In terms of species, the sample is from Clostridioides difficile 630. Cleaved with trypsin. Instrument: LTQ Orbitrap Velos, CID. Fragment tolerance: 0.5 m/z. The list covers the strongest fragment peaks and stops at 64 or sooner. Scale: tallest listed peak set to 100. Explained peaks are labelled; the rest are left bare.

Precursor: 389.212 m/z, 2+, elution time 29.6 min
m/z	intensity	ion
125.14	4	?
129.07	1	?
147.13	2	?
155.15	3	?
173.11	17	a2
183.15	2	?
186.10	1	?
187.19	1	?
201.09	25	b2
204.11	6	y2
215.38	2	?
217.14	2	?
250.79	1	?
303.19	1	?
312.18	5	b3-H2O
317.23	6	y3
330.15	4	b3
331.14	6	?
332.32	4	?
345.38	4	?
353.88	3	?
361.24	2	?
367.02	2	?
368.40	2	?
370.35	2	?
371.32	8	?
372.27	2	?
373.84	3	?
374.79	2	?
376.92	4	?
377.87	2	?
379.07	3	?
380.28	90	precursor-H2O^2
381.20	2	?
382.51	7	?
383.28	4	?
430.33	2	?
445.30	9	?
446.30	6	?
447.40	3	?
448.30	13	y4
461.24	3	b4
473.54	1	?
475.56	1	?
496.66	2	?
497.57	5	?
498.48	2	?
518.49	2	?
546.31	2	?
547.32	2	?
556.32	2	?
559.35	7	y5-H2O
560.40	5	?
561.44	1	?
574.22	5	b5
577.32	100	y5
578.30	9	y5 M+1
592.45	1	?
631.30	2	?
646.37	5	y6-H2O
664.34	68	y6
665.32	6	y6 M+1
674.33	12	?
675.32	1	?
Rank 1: LSEMLGK
Conf.: almost certain
Modifications: none
Matched intensity: 72%
Order not fixed by the main ion series: G6-K7